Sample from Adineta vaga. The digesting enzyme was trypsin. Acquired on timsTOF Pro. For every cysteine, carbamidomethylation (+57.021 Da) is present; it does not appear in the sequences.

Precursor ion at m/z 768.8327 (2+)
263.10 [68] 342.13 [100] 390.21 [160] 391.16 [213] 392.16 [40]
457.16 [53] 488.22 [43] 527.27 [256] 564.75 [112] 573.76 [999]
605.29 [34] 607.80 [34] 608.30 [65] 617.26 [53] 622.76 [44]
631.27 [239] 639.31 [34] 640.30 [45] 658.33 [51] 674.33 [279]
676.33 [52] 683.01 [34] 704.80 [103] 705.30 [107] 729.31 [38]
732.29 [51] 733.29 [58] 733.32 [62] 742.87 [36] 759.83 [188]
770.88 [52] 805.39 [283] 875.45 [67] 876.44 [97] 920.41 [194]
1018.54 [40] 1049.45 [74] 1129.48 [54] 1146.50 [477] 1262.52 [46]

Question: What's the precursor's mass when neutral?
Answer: 1535.651 Da, found by subtracting 1.00728 from the m/z and multiplying the difference by 2.

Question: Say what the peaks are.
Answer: 390.21: y3+, 527.27: y4+, 674.33: y5+, 805.39: y6+, 920.41: y7+, 1049.45: y8+, 1146.50: y9+, 573.76: y9++, 631.27: y10++, 704.80: y11++, 733.32: y12++, 391.16: b4+, 488.22: b5+, 617.26: b6+, 732.29: b7+, 1129.48: y9-NH3+, 564.75: y9-H2O++, 622.76: y10-NH3++, 759.83: precursor-H2O++, 263.10: internal FD, 342.13: internal DPE, 457.16: internal DPED, 705.30: y11++ isotope

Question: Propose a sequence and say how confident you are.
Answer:
1. AGFDPEDMFHTNR (confident)

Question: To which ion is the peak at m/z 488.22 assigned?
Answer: m/z: 488.22 | Ion: b5+ | Description: the first 5 residues (AGFDP), charge 1+

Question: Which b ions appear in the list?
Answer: b4, b5, b6 and b7.

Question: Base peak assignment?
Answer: The annotation at m/z 573.76 is y9++, which stands for the last 9 residues (PEDMFHTNR), charge 2+.